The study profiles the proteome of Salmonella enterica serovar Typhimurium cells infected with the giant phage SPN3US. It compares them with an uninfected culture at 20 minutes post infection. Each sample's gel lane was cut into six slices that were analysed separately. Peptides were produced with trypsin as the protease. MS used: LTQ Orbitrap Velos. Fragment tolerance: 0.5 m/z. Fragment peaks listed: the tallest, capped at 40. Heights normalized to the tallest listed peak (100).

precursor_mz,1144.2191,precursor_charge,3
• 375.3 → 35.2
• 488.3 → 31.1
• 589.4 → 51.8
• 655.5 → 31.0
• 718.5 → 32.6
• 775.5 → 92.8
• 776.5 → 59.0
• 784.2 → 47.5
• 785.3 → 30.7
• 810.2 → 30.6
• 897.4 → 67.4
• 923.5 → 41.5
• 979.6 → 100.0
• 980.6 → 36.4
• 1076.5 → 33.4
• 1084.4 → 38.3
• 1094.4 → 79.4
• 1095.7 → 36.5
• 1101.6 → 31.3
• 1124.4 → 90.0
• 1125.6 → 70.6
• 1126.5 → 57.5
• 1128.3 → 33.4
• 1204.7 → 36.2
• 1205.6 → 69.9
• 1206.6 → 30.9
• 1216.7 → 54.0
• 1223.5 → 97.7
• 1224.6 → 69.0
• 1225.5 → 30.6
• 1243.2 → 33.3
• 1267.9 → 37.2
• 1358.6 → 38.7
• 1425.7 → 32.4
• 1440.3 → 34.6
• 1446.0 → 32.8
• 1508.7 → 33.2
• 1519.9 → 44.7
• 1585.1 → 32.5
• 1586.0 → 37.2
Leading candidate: [+42.0106]-NAQGELEIQVGDEVDVALDAVEDGFGETLLSR (very low, 20%) or [+42.0106]-NAQGEIEIQVGDEVDVALDAVEDGFGETLLSR (very low, 20%)
Leucine and isoleucine cannot be told apart here.
Observed mass: 3429.635 Da
Labelled peaks, taking the likeliest candidate:
• 375.3 → 35.2 y3
• 488.3 → 31.1 y4
• 589.4 → 51.8 y5
• 655.5 → 31.0 unknown
• 718.5 → 32.6 y6
• 775.5 → 92.8 y7
• 776.5 → 59.0 y7 13C
• 784.2 → 47.5 b7
• 785.3 → 30.7 b7 13C
• 810.2 → 30.6 unknown
• 897.4 → 67.4 b8
• 923.5 → 41.5 unknown
• 979.6 → 100.0 y9
• 980.6 → 36.4 y9 13C
• 1076.5 → 33.4 unknown
• 1084.4 → 38.3 unknown
• 1094.4 → 79.4 y10
• 1095.7 → 36.5 b21-H2O 2+
• 1101.6 → 31.3 unknown
• 1124.4 → 90.0 b10
• 1125.6 → 70.6 unknown
• 1126.5 → 57.5 unknown
• 1128.3 → 33.4 unknown
• 1204.7 → 36.2 unknown
• 1205.6 → 69.9 unknown
• 1206.6 → 30.9 unknown
• 1216.7 → 54.0 unknown
• 1223.5 → 97.7 y11
• 1224.6 → 69.0 y11 13C
• 1225.5 → 30.6 unknown
• 1243.2 → 33.3 unknown
• 1267.9 → 37.2 y24 2+
• 1358.6 → 38.7 unknown
• 1425.7 → 32.4 b13
• 1440.3 → 34.6 unknown
• 1446.0 → 32.8 unknown
• 1508.7 → 33.2 y14
• 1519.9 → 44.7 b29-H2O 2+
• 1585.1 → 32.5 b30 2+
• 1586.0 → 37.2 unknown